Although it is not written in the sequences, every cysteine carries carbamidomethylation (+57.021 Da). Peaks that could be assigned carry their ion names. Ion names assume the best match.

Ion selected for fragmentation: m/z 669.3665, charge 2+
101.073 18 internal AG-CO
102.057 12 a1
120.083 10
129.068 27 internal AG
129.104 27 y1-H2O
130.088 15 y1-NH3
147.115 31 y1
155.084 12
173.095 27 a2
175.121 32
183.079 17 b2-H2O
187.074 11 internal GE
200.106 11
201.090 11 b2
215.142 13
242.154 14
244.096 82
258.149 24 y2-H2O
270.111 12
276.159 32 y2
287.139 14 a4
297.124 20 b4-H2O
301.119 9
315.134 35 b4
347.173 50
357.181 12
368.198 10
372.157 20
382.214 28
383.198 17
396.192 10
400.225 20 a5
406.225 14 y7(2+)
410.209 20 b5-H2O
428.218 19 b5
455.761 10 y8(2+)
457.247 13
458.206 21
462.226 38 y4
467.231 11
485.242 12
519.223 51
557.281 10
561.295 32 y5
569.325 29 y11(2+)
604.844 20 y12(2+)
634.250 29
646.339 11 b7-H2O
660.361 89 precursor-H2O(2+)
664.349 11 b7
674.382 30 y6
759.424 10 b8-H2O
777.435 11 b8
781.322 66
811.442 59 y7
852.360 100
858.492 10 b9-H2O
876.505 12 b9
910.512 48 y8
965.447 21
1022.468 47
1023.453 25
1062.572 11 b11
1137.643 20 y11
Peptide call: EAGGIVHLVGEEK
Reliability: very high
Modifications: none
Elemental formula: C58H96N16O20
Theoretical neutral mass: 1336.6987 Da
Precursor error: +14.8 ppm
Matched intensity: 53%
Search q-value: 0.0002
Neutral mass: 1336.718 Da
Order taken from the database: G10-E11

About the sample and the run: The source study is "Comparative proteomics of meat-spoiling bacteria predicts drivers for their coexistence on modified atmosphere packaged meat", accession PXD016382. Experimental condition: material: bacterial cells; medium: meat simulation medium; time: exponential growth phase. The protein sample was treated with trypsin for digestion. Data were collected with HCD fragmentation on Q Exactive HF-X.